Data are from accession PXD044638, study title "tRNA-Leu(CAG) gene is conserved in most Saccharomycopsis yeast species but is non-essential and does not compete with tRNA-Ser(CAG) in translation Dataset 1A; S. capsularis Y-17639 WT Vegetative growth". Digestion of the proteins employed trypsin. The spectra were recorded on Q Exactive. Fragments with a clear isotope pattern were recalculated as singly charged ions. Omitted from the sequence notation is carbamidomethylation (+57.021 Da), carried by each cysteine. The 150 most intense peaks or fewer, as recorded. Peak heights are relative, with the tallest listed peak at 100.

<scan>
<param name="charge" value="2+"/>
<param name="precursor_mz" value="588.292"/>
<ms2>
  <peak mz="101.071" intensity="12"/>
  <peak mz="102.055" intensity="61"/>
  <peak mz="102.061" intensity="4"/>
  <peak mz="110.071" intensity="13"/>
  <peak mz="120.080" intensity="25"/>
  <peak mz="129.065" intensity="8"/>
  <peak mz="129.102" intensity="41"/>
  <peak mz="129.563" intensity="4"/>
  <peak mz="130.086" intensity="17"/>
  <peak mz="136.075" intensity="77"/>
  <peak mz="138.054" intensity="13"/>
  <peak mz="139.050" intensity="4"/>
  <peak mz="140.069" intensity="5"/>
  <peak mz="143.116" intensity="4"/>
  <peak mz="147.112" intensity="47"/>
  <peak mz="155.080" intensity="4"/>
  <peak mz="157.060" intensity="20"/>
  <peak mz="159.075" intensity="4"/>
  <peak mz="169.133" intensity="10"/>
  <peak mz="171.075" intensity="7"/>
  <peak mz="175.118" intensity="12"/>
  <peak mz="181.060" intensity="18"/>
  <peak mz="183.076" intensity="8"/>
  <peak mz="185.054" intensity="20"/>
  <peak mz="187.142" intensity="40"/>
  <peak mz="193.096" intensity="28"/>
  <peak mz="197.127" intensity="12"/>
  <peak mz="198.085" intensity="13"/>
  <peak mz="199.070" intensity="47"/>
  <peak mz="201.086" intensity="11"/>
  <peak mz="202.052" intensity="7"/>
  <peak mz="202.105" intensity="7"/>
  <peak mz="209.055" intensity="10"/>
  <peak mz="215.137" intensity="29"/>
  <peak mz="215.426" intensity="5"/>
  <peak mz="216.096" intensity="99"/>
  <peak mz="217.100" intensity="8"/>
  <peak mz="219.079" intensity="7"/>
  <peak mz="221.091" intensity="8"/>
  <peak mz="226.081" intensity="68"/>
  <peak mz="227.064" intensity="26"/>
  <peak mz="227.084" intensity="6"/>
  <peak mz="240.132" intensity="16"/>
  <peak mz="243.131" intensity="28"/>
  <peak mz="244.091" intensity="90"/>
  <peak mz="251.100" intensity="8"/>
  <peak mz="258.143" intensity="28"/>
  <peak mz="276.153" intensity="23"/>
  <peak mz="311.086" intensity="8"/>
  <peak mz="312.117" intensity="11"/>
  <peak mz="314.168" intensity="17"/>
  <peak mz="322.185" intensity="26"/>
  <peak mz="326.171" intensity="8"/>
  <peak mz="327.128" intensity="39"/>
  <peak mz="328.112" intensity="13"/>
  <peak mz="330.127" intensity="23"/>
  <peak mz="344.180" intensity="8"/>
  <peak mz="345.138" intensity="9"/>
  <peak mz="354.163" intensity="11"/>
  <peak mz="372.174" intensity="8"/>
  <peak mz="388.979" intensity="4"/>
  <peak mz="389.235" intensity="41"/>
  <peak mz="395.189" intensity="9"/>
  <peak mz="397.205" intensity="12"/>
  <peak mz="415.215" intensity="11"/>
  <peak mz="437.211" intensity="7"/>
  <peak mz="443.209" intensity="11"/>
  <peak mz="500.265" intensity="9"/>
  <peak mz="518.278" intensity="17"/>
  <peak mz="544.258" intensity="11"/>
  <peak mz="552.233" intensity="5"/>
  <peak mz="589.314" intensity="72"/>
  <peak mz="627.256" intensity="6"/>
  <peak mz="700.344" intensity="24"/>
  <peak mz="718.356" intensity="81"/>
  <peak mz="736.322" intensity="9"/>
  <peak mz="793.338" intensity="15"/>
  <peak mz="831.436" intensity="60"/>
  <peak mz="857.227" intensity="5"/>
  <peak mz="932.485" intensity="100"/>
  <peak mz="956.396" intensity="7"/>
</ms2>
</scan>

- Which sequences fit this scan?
  NETLEAELEK
Estimated confidence: 99%

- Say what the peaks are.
  102.06 Imm-E; 129.10 y(1)-H2O; 130.09 y(1)-NH3; 147.11 y(1); 183.08 internal-EA-H2O; 187.14 internal-TL-CO; 197.13 internal-TL-H2O; 201.09 internal-EA; 215.14 internal-TL; 216.10 a(2); 217.10 a(2) 13C; 226.08 b(2)-H2O; 227.06 b(2)-NH3; 227.08 b(2)-H2O 13C; 243.13 internal-LE; 244.09 b(2); 258.14 y(2)-H2O; 276.15 y(2); 312.12 internal-EAE-H2O; 314.17 internal-LEA; 326.17 internal-ETL-H2O; 327.13 b(3)-H2O; 328.11 b(3)-NH3; 330.13 internal-EAE; 344.18 internal-ETL; 345.14 b(3); 354.16 internal-ELE-H2O; 372.17 internal-ELE; 389.24 y(3); 415.22 internal-TLEA; 443.21 internal-LEAE; 500.27 y(4)-H2O; 518.28 y(4); 700.34 y(6)-H2O; 718.36 y(6); 831.44 y(7); 932.49 y(8)